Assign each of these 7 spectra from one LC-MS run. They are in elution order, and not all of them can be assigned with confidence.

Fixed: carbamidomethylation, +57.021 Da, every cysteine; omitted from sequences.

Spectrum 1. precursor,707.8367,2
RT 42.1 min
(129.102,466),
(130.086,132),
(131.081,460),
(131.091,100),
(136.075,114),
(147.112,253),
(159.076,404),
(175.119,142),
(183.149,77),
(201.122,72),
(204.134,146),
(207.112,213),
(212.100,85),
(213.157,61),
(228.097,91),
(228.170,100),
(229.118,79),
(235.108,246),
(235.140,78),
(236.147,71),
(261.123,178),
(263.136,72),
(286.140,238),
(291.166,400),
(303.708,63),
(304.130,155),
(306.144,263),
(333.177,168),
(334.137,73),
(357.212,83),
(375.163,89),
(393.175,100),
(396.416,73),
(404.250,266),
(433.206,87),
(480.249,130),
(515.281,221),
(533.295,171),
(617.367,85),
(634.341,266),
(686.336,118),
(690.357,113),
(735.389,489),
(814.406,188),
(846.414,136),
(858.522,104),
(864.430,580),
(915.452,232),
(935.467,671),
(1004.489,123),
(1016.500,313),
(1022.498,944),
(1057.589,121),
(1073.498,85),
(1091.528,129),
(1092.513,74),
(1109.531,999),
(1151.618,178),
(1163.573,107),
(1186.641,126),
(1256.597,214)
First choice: SAFSSAETTELSGK
Match confidence: 99%
Error: -2.5 ppm; Intensity explained: 68%; Cleavages seen: 12 of 13; Organism: Homo sapiens
What each peak is:
  129.102 y1-H2O
  130.086 y1-NH3
  131.081 a2
  147.112 y1
  159.076 b2
  201.122 int(LS)
  204.134 y2
  207.112 int(FS-CO)
  235.108 int(FS)
  291.166 y3
  306.144 b3
  375.163 b4-H2O
  393.175 b4
  404.250 y4
  515.281 y5-H2O
  533.295 y5
  634.341 y6
  735.389 y7
  846.414 y8-H2O
  864.430 y8
  935.467 y9
  1004.489 y10-H2O
  1022.498 y10
  1091.528 y11-H2O
  1092.513 y11-NH3
  1109.531 y11
  1256.597 y12
Probable co-eluting peptide: ADVLTTGAGNPVGDK (2+), giving b3 286.140, y9 814.406, y10 915.452, y11 1016.500

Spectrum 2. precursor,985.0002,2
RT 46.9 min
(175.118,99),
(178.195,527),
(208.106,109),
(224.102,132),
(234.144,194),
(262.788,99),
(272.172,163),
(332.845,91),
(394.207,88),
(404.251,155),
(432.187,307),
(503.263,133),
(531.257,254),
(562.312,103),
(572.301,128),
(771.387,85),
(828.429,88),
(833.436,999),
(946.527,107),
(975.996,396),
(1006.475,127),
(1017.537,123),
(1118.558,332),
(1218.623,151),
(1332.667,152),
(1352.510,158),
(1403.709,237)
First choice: QPGPSVANSNALPSSSAGISK
Match confidence: 90%
Error: -2.7 ppm; Intensity explained: 55%; Cleavages seen: 8 of 20; Organism: Homo sapiens
What each peak is:
  208.106 b2-H2O
  234.144 y2
  404.251 y4
  562.312 y6
  833.436 y9
  946.527 y10
  975.996 prec-H2O++
  1006.475 b11-NH3
  1118.558 b12-H2O
  1218.623 y13
  1332.667 y14
  1403.709 y15

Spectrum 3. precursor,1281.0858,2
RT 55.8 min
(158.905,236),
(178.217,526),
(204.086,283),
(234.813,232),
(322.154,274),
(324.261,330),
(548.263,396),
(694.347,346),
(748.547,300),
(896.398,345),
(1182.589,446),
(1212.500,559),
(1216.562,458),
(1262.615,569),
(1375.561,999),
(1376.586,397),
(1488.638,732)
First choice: TSTNLNSQQVIYSDNNGYQMQR
Match confidence: 60%
Could also be: something unlisted (40%)
What each peak is:
  896.398 y7
  1212.500 y10
  1375.561 y11
  1488.638 y12

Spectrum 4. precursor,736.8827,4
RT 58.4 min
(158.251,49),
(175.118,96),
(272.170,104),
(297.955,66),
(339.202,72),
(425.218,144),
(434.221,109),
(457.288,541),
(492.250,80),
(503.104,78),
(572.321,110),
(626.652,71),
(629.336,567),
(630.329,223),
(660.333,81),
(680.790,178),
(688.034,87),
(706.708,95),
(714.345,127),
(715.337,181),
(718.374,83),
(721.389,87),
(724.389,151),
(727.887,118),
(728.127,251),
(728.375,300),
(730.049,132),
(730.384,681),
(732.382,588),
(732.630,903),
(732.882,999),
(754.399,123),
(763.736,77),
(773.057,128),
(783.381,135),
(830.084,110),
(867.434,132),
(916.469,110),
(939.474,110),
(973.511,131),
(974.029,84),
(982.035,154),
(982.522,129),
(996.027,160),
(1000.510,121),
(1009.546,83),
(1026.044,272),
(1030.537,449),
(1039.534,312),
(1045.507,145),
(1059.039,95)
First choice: QTDRDVITALTHRPWSLSHTGDGKPR
Match confidence: 99%
Error: -1.6 ppm; Intensity explained: 66%; Cleavages seen: 14 of 25; Organism: Homo sapiens
What each peak is:
  175.118 y1
  272.170 y2
  425.218 y8-H2O++
  434.221 y8++
  457.288 y4
  492.250 b9-NH3++
  572.321 y5
  626.652 b16+++
  629.336 y6
  715.337 b6
  730.384 y7
  732.382 prec-H2O++++
  732.630 prec-NH3++++
  732.882 prec-NH3++++ isotope
  754.399 b13++
  830.084 b22+++
  867.434 y8
  916.469 y16++
  939.474 b16++
  996.027 b17++
  1000.510 b9
  1030.537 b18-H2O++
  1039.534 b18++
  1059.039 y19++

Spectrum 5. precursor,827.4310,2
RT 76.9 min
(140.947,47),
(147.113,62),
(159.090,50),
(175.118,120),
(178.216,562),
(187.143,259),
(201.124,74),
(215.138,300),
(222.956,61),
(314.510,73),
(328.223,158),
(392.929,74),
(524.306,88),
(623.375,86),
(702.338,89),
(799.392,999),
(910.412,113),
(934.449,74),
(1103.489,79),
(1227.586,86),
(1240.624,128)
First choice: TIIVNWQPPSEANGK
Match confidence: 90%
Error: -2.9 ppm; Intensity explained: 62%; Cleavages seen: 6 of 14; Organism: Homo sapiens
What each peak is:
  147.113 y1
  159.090 imm(W)
  187.143 a2
  215.138 b2
  328.223 b3
  524.306 b5-NH3
  702.338 y7
  799.392 y8
  910.412 y9-NH3
  1227.586 y11

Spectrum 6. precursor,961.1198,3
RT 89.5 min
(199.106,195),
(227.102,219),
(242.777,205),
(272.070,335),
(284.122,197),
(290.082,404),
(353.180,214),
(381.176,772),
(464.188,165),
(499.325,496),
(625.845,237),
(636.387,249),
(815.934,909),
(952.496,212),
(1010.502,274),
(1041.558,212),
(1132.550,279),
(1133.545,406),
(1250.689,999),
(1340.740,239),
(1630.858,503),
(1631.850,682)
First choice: ECLGEACSSSGLPGPEPLEFQHPALAK
Match confidence: 60%
Could also be: something unlisted (40%)
What each peak is:
  199.106 int(PE-CO)
  227.102 int(PE)
  272.070 b2-H2O
  284.122 int(GPE)
  290.082 b2
  381.176 int(PGPE)
  499.325 y5
  625.845 y11++
  636.387 y6
  815.934 y15++
  1250.689 y11
  1630.858 y15
  1631.850 y15 isotope

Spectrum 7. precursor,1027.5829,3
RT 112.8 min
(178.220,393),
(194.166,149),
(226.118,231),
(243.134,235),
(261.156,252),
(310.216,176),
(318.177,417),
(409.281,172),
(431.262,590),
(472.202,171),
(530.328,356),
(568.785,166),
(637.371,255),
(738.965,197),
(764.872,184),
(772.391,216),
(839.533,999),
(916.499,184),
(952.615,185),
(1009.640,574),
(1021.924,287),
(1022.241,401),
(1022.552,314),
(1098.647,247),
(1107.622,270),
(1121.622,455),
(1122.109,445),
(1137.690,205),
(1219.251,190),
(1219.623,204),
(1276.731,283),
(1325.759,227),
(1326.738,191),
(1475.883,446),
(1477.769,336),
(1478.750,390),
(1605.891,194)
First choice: IEASKNELHNLLDKPQLQGIPVLVLGNK
Match confidence: 99%
Error: -4.1 ppm; Intensity explained: 66%; Cleavages seen: 15 of 27; Organism: Homo sapiens
What each peak is:
  226.118 int(PQ)
  243.134 b2
  261.156 y2
  318.177 y3
  409.281 int(PVLV)
  431.262 y4
  530.328 y5
  568.785 b10++
  637.371 int(PQLQGI)
  772.391 b7
  839.533 y8
  952.615 y9
  1009.640 y10
  1021.924 prec-NH3+++
  1098.647 y20++
  1121.622 b20++
  1137.690 y11
  1276.731 y23++
  1325.759 b24++
  1475.883 y14
  1477.769 b13
  1605.891 b14

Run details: Material from Homo sapiens was analysed. Label-free quantitative proteomics of organelle (mitochondria)-enriched fractions of retinal pigment epithelium from human donor eyes, comparing donors without AMD (Minnesota Grading System stage 1) with donors with early AMD (stage 2). The aim is to find dysregulation of the RPE mitochondrial proteome during the transition from healthy aging to early AMD. The sample: material: retinal pigment epithelium, organelle-enriched fraction; clinical group: no AMD (Minnesota Grading System stage 1). Proteins were digested with trypsin. Spectra from Orbitrap Fusion Lumos.